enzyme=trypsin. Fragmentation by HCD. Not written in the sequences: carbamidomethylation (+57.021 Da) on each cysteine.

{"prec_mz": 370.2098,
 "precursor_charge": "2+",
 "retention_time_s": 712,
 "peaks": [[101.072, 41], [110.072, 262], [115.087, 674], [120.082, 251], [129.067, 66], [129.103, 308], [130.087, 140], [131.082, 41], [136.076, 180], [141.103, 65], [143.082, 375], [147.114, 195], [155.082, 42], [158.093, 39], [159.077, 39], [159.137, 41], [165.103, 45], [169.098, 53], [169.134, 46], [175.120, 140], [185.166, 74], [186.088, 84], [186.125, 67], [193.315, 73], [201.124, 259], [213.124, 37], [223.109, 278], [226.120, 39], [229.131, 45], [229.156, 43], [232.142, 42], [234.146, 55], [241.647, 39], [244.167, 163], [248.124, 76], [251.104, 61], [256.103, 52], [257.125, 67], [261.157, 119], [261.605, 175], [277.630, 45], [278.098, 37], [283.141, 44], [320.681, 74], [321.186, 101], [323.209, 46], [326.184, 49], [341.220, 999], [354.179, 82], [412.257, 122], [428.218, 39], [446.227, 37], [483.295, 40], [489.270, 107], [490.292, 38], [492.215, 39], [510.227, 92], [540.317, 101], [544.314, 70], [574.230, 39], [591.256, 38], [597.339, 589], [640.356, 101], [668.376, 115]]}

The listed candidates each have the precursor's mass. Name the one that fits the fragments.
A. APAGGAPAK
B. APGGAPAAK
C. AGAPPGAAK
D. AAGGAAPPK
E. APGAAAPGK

D

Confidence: 99%
Fragment matches:
- 101.072: internal-AG-CO
- 115.087: a2
- 129.067: internal-AG
- 129.103: y1-H2O
- 130.087: y1-NH3
- 141.103: internal-AP-CO
- 143.082: b2
- 147.114: y1
- 169.098: internal-AP
- 186.088: internal-AGG
- 229.131: a4
- 244.167: y2
- 257.125: b4
- 323.209: y3-H2O
- 341.220: y3
- 412.257: y4
- 483.295: y5
- 540.317: y6
- 597.339: y7
- 668.376: y8